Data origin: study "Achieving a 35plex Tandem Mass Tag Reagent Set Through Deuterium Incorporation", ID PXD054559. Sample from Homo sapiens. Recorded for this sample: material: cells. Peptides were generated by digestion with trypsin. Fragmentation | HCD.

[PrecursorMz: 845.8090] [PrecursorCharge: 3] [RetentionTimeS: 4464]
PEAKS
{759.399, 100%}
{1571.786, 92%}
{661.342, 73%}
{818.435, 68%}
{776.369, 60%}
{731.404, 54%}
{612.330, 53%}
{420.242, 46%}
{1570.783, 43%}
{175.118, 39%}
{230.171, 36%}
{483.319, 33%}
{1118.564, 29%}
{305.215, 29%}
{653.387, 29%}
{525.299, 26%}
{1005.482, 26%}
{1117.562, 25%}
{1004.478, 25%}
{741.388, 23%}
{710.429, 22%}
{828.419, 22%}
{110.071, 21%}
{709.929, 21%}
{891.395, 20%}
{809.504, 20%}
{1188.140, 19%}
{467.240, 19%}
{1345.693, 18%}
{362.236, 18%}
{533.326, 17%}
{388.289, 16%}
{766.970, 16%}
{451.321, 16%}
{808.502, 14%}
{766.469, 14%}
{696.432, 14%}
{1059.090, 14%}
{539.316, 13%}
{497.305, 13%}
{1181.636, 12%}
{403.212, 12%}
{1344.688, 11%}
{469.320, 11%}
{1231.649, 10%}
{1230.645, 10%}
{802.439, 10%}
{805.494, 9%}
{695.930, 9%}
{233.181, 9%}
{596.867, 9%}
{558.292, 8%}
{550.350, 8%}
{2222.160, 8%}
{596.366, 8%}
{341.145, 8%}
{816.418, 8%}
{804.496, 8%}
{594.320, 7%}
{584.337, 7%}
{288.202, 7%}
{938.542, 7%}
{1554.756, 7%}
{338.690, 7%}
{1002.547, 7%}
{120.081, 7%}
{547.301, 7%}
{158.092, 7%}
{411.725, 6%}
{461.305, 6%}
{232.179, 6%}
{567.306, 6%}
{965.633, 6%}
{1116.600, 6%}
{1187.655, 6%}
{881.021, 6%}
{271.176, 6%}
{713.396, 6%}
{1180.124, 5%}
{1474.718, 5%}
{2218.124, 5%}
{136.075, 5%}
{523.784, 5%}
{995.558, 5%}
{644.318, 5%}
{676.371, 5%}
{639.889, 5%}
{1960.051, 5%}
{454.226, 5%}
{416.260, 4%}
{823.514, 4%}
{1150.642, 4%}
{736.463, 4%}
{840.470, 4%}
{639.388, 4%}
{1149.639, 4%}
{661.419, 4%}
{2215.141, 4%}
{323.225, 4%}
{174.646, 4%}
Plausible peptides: {"(+304.21)-DLK(+304.21)PENILLDDNMQIR": 0.99}
Theoretical neutral mass: 2534.4024 Da | Precursor error: +1.1 ppm | Explained intensity: 42% | Protein: Phosphorylase b kinase gamma catalytic chain, liver/testis isoform (PHKG2, P15735) | Residues: 153-168 | Residues the ladder does not order: P4-E5
Ions assigned:
158.092	y1-NH3
175.118	y1
271.176	y2-NH3
288.202	y2
305.215	whole tag
341.145	int(PEN)
416.260	y3
420.242	b1
454.226	int(PENI)
483.319	b3++
533.326	b2
547.301	y4
596.366	b5++
596.867	b5++ 13C
644.318	y5-NH3
653.387	b6++
661.342	y5
709.929	b7++
710.429	b7++ 13C
766.469	b8++
766.970	b8++ 13C
776.369	y6
891.395	y7
965.633	b3
1004.478	y8
1005.482	y8 13C
1117.562	y9
1118.564	y9 13C
1230.645	y10
1231.649	y10 13C
1344.688	y11
1345.693	y11 13C
1570.783	y13